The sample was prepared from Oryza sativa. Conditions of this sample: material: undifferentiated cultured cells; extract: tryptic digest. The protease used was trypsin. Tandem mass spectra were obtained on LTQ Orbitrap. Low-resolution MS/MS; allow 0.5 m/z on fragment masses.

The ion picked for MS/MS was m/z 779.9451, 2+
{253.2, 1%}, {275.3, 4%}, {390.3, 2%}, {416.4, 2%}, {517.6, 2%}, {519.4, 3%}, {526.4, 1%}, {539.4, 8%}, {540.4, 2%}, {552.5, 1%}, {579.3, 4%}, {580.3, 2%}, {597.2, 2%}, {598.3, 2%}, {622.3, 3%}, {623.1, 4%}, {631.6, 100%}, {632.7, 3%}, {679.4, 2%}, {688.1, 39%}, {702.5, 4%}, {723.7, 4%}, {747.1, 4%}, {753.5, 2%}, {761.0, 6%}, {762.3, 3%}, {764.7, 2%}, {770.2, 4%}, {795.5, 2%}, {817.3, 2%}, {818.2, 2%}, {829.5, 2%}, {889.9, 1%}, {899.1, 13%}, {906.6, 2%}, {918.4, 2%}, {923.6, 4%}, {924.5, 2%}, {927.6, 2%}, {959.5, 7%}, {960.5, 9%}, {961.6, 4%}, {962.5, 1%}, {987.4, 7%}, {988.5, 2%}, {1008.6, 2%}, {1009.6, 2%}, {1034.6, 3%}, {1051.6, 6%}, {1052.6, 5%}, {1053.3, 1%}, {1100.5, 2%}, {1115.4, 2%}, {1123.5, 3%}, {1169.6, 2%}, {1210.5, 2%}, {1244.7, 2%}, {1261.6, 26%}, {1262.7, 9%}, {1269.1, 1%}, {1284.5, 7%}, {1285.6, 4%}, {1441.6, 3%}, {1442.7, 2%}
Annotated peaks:
275.3 y2
519.4 y4
631.6 y10 2+
688.1 y11 2+
723.7 y12 2+
795.5 y6
906.6 y7-NH3
923.6 y7
924.5 y7 13C
927.6 b8
1034.6 y8-NH3
1051.6 y8
1261.6 y10
1262.7 y10 13C
1284.5 b11
1285.6 b11 13C
Ranked matches:
  LALPIQQYLEDKK	99%
PTMs: none; Molecular formula: C72H119N17O21; Monoisotopic mass: 1557.8766 Da; Bonds covered: 9 of 12; Protein match: Carbamoyl phosphate synthase arginine-specific large chain, chloroplastic (CARB, B9EXM2); Position in protein: 719-731; Species: Oryza sativa; Measured neutral mass: 1557.876 Da